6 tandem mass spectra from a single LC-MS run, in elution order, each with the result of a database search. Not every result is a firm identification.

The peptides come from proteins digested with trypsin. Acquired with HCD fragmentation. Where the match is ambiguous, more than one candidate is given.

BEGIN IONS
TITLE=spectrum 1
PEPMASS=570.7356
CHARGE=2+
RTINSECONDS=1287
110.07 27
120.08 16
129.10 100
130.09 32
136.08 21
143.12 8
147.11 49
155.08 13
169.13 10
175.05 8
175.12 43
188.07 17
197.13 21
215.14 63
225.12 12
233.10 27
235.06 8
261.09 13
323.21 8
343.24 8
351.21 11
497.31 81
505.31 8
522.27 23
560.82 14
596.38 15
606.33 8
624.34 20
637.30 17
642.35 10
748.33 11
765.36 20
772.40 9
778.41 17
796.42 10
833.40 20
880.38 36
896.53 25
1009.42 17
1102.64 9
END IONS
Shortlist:
#1 MEDQDAFER | almost certain, 99%
Modifications: none; Precursor neutral mass: 1139.457 Da
Fragment annotation:
- 120.08: F immonium
- 175.12: y1
- 233.10: a2
- 261.09: b2
- 522.27: y4
- 637.30: y5
- 748.33: y6-NH3
- 765.36: y6
- 880.38: y7
- 1009.42: y8
Probable co-eluting peptide: ELGDKVPGPVK [z=2] - y1 147.11, y3 343.24, y5 497.31, y6 596.38, b6 642.35, b8 796.42, y9 896.53

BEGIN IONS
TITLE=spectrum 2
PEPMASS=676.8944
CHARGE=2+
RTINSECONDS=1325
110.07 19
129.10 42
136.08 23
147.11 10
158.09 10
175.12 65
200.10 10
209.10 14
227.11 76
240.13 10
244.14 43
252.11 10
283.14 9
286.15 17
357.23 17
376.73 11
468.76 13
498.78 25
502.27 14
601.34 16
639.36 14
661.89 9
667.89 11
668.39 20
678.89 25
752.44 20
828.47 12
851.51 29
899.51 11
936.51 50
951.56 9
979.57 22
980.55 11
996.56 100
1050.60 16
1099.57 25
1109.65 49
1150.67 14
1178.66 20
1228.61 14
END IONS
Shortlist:
#1 SRLPANLVQAQR | almost certain, 99%
Modifications: none; Precursor neutral mass: 1351.774 Da
Fragment annotation:
- 158.09: y1-NH3
- 175.12: y1
- 200.10: internal-QA
- 227.11: b2-NH3
- 244.14: b2
- 283.14: internal-PAN
- 286.15: y2-NH3
- 357.23: b3
- 376.73: b7^2
- 498.78: y9^2
- 502.27: y4
- 601.34: y5
- 639.36: b6
- 667.89: precursor-H2O^2
- 668.39: precursor-NH3^2
- 752.44: b7
- 828.47: y7
- 851.51: b8
- 899.51: y8
- 979.57: b9
- 996.56: y9
- 1050.60: b10
- 1109.65: y10
- 1150.67: a11
- 1178.66: b11

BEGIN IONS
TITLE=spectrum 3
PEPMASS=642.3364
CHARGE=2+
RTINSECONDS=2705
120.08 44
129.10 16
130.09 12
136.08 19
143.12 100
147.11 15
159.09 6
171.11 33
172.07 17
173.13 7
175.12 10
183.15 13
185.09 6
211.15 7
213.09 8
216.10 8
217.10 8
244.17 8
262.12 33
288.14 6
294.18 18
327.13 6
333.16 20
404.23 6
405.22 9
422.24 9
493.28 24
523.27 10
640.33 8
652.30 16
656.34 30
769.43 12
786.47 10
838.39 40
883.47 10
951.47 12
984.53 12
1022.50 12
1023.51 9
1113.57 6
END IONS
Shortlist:
#1 GIETNLYAQFK | almost certain, 99%
Modifications: none; Precursor neutral mass: 1282.658 Da
Fragment annotation:
- 120.08: F immonium
- 129.10: y1-H2O
- 130.09: y1-NH3
- 136.08: Y immonium
- 143.12: a2
- 147.11: y1
- 171.11: b2
- 216.10: internal-TN
- 294.18: y2
- 404.23: y3-H2O
- 405.22: y3-NH3
- 422.24: y3
- 493.28: y4
- 656.34: y5
- 769.43: y6
- 883.47: y7
- 984.53: y8
- 1113.57: y9

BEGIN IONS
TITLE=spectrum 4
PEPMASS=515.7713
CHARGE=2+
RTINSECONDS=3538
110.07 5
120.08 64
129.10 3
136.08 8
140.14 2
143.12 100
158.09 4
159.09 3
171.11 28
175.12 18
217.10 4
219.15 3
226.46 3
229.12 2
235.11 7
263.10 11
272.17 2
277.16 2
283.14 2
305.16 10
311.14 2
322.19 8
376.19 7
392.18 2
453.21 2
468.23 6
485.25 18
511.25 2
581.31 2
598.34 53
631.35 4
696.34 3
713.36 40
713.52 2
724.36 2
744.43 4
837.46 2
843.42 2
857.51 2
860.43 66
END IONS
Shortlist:
#1 AVFDLYFR | almost certain, 99%
Modifications: none; Precursor neutral mass: 1029.528 Da
Fragment annotation:
- 120.08: F immonium
- 136.08: Y immonium
- 143.12: a2
- 158.09: y1-NH3
- 171.11: b2
- 175.12: y1
- 229.12: internal-DL
- 235.11: internal-FD-CO
- 263.10: internal-FD
- 277.16: internal-LY
- 283.14: internal-YF-CO
- 305.16: y2-NH3
- 311.14: internal-YF
- 322.19: y2
- 376.19: internal-FDL
- 392.18: internal-DLY
- 468.23: y3-NH3
- 485.25: y3
- 581.31: y4-NH3
- 598.34: y4
- 696.34: y5-NH3
- 713.36: y5
- 860.43: y6

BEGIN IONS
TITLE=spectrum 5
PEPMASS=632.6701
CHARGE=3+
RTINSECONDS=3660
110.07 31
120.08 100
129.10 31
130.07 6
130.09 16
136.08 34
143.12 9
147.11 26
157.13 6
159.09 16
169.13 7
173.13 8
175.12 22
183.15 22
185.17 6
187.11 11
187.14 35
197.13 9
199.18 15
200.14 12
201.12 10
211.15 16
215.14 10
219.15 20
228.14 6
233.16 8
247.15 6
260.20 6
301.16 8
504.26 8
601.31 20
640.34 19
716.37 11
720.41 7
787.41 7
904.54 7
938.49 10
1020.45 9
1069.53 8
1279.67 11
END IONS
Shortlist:
#1 DVALAHILAYEVPSANGR | highly likely, 85%
Modifications: none; Precursor neutral mass: 1894.988 Da
Fragment annotation:
- 110.07: H immonium
- 136.08: Y immonium
- 175.12: y1
- 187.11: a2
- 301.16: y6^2
- 504.26: y5
- 601.31: y6
- 720.41: b7
- 904.54: b9

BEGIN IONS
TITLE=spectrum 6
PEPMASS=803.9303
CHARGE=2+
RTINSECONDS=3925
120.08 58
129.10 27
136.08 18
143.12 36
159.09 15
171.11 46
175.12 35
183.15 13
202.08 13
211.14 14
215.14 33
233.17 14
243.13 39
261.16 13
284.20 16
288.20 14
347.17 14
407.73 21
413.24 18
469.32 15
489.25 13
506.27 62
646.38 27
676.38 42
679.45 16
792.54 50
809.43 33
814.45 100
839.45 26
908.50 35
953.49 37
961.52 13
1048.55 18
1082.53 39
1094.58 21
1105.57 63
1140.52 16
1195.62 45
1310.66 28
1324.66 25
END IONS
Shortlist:
#1 LEDTELIYGIVVDK | about even, 55%
Precursor neutral mass: 1605.846 Da
Fragment annotation:
- 129.10: y1-H2O
- 136.08: Y immonium
- 215.14: a2
- 243.13: b2